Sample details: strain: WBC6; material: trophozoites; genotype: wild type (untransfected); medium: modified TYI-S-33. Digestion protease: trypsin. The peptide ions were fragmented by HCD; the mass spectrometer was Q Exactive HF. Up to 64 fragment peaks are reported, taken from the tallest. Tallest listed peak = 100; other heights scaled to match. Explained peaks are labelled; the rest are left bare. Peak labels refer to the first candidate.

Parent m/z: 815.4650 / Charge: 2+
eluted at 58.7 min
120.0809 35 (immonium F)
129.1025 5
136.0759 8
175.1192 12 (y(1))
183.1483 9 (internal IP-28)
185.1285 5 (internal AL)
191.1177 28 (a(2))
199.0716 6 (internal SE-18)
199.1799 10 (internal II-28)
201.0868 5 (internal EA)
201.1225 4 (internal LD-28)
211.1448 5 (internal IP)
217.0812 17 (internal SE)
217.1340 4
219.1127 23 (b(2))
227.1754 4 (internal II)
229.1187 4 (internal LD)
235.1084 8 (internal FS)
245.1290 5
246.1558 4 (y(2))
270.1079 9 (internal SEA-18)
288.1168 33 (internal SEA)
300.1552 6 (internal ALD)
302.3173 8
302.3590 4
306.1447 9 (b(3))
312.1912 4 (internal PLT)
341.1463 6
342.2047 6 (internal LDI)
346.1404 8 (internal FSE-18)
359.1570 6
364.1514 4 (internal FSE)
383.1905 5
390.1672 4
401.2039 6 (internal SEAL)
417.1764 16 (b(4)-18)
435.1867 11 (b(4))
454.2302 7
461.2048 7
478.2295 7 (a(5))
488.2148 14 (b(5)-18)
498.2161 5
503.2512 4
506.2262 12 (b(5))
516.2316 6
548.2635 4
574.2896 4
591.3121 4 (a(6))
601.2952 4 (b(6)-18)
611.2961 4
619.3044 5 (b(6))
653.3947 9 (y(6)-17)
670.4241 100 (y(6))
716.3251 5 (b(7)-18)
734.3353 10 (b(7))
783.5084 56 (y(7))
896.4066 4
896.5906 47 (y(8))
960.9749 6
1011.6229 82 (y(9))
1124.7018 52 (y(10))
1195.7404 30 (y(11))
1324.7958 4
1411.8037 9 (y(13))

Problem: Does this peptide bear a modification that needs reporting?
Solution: None to report.

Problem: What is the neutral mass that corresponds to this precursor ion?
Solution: 1628.915 Da, which is the difference m/z − 1.00728 multiplied by 2.

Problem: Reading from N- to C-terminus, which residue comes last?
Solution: R, arginine.

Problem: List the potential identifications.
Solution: AFSEALDIIPLTLAR - 0.99

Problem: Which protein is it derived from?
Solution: T-complex protein 1 subunit epsilon (QR46_4181, A0A132NPY1), residues 465 to 479.

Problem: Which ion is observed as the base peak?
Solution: The ion observed at m/z 670.4241 is y(6). It represents the last 6 residues (PLTLAR), charge 1+.

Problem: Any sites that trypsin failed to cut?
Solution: Zero.